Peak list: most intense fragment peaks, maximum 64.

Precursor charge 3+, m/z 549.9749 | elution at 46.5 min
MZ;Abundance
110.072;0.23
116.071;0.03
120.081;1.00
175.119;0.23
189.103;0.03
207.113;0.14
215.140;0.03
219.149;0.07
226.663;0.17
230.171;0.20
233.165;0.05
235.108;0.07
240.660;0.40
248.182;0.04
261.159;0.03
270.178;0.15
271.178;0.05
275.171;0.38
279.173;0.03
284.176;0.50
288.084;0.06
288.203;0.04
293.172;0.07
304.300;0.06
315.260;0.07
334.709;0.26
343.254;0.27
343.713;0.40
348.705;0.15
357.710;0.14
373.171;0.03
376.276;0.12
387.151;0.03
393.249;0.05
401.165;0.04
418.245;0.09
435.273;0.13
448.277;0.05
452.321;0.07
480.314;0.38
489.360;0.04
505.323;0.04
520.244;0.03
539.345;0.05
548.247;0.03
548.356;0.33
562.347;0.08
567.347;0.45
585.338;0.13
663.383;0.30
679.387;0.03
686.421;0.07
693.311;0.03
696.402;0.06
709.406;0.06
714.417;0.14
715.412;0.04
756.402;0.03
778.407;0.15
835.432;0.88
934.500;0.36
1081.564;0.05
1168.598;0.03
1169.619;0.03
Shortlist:
#1 (tmt)-LHSFVGDDIFLR - 99%
PTMs: a TMT 6/10/11-plex tag on the N-terminus | Residues whose order the peaks leave open: none
Annotation:
ion	m/z
y(1)	175.119
y(2)	288.203
y(3)	435.273
y(4)	548.356
y(5)	663.383
y(6)	778.407
y(7)	835.432
y(8)	934.500
y(9)	1081.564
y(10)	1168.598
b(1)	343.254
b(2)	480.314
b(2)^2	240.660
b(3)	567.347
b(3)^2	284.176
b(4)	714.417
b(4)^2	357.710
y(2)-NH3	271.178
y(3)-NH3	418.245
b(3)-H2O^2	275.171
b(4)-H2O	696.402
b(4)-H2O^2	348.705
a(1)	315.260
a(2)	452.321
a(3)	539.345
a(4)	686.421
internal SF-CO	207.113
internal IF-CO	233.165
internal SF	235.108
internal IF	261.159
internal GDD	288.084
internal VGDD	387.151
internal GDDI	401.165
imm H	110.072
imm F	120.081
cleaved tag	230.171

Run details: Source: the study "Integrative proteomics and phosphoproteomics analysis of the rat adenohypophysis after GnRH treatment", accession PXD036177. The sample was prepared from Rattus norvegicus. Conditions of this sample: material: adenohypophysis; multiplexed conditions: negative control and GnRH (gonadorelin) treated. Digestion: trypsin. Instrument: Q Exactive HF (fragmentation by HCD).